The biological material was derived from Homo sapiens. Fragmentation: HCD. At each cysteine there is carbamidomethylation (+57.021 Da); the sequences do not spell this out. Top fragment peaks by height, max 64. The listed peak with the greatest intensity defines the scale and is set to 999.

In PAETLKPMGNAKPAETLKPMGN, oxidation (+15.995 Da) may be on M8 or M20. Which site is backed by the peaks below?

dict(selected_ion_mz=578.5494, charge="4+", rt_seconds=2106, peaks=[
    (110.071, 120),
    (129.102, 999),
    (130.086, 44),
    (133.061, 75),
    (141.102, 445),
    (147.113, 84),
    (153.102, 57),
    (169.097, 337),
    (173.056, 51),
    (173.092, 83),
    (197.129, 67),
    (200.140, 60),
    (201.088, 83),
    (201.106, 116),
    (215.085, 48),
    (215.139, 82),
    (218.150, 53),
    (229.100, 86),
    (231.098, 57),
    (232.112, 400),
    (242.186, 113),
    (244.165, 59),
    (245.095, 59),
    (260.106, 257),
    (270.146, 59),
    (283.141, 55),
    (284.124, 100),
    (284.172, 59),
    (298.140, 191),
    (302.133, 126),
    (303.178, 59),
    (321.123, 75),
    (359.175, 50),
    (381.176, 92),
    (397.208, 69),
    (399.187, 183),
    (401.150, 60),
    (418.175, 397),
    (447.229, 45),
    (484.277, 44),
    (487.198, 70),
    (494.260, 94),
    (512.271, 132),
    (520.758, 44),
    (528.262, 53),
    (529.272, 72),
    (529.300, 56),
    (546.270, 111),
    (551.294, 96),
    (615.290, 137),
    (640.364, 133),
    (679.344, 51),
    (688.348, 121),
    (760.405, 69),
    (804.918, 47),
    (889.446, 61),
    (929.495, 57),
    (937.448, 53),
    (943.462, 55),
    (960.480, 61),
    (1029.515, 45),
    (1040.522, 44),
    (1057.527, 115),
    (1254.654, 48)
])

M8 is the modified position, so the peptide reads PAETLKPM(ox)GNAKPAETLKPMGN. It is M8, and not M20, that fits y4 at 418.175, y5 at 546.270 and y10 at 1057.527.

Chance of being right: 99%
Explained peaks: [(133.06, "y1"), (141.10, "a2"), (169.10, "b2"), (173.06, "y2-NH3"), (173.09, "int AE-CO"), (197.13, "int TL-H2O"), (200.14, "int AK"), (201.09, "int AE"), (201.11, "int PM-CO"), (215.14, "int TL"), (229.10, "int PM"), (231.10, "int ET"), (242.19, "int LK"), (245.10, "int PM(ox)"), (270.15, "a3"), (284.12, "int AET-H2O"), (298.14, "b3"), (302.13, "int AET"), (321.12, "y3"), (381.18, "b4-H2O"), (399.19, "b4"), (401.15, "y4-NH3"), (418.18, "y4"), (484.28, "a5"), (487.20, "int PM(ox)GNA"), (494.26, "b5-H2O"), (512.27, "b5"), (520.76, "y10-NH3^2+"), (528.26, "b10^2+"), (529.27, "y10^2+"), (546.27, "y5"), (615.29, "int PM(ox)GNAK"), (640.36, "b6"), (760.41, "y7"), (889.45, "y8"), (943.46, "y9-NH3"), (960.48, "y9"), (1057.53, "y10"), (1254.65, "b12")]